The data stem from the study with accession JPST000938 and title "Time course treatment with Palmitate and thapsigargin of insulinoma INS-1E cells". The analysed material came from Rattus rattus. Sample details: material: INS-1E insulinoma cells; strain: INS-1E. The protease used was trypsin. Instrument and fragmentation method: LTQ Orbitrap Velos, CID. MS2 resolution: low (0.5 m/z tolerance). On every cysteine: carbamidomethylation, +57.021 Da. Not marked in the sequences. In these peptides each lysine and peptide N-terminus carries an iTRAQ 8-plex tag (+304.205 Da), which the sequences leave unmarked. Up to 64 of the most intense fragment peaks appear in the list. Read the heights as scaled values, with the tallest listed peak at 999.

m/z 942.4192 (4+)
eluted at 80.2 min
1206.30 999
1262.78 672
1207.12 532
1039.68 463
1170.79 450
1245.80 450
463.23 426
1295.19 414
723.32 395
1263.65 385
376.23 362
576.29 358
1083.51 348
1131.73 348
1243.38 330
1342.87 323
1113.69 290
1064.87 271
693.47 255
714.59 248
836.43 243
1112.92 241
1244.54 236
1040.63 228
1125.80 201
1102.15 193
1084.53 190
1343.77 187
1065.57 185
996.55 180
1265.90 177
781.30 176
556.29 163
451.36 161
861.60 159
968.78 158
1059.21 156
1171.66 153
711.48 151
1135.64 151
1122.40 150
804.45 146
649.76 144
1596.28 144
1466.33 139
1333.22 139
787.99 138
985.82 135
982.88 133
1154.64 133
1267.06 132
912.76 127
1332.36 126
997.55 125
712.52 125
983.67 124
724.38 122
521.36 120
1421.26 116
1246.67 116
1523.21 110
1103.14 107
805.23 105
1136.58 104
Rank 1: HNPSTAEEQEMM(diox)ENLFDALCSCLM(ox)LSSNR
Reliability: 0.50
Close rivals: HNPSTAEEQEM(diox)MENLFDALCSCLM(ox)LSSNR 0.35
Localization is not certain.
Protein: Beta-catenin-like protein 1 (Ctnnbl1, Q4V8K2) | Observed mass: 3765.648 Da
Assigned peaks (best match): 376.23 (y3+) | 463.23 (y4+) | 576.29 (y5+) | 723.32 (y6+) | 836.43 (y7+) | 996.55 (y8+) | 1083.51 (y9+) | 1243.38 (y10+) | 556.29 (b2+) | 521.36 (b7++) | 649.76 (b9++) | 861.60 (b12++) | 982.88 (b14++) | 1039.68 (b15++) | 1112.92 (b16++) | 1206.30 (b18++) | 1262.78 (b19++) | 1342.87 (b20++) | 1466.33 (b22++) | 1596.28 (b24++) | 1065.57 (y9-H2O+) | 714.59 (b10++ or y12++) | 1170.79 (y19++ or b17++) | 724.38 (y6+ M+1) | 997.55 (y8+ M+1) | 1084.53 (y9+ M+1) | 1244.54 (y10+ M+1)